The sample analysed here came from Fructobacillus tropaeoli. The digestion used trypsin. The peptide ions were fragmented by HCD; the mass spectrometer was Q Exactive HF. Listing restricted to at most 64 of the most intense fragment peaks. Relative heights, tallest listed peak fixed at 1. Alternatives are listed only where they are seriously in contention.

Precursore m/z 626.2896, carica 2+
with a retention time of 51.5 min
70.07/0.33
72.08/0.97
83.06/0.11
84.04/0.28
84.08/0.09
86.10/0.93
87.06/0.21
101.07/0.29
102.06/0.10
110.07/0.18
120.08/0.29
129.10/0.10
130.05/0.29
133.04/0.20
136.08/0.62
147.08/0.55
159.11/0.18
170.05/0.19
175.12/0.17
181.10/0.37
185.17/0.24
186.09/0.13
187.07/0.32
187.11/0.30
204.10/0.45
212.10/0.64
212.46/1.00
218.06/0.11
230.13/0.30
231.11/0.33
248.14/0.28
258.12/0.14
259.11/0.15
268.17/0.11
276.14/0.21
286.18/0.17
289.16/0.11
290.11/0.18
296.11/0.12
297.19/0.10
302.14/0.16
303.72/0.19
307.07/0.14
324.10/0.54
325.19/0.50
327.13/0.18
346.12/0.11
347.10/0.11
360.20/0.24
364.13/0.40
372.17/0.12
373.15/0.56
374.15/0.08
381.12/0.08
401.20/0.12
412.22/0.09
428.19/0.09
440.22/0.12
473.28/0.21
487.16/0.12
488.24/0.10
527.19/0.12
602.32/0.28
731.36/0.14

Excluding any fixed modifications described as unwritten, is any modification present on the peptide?
No, there is none to report.

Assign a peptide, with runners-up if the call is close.
- QFNMEELANR [fairly confident]

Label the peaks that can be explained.
| m/z | ion |
|---|---|
| 175.12 | y1 +R |
| 289.16 | y2 +N |
| 360.20 | y3 +A |
| 473.28 | y4 +L |
| 602.32 | y5 +E |
| 731.36 | y6 +E |
| 276.14 | b2 +QF |
| 258.12 | b2-H2O |
| 259.11 | b2-NH3 |
| 372.17 | b3-H2O |
| 373.15 | b3-NH3 |
| 101.07 | a1 |
| 248.14 | a2 |
| 84.04 | imm E-H2O |
| 86.10 | imm L/I |
| 87.06 | imm N |
| 102.06 | imm E |
| 120.08 | imm F |

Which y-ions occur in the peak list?
y1, y2, y3, y4, y5 and y6.

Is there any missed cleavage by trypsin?
No.

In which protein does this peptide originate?
ATPase component (GlnQ) (FTRO_0041370, A0A3F3H1J5), residues 127 to 136.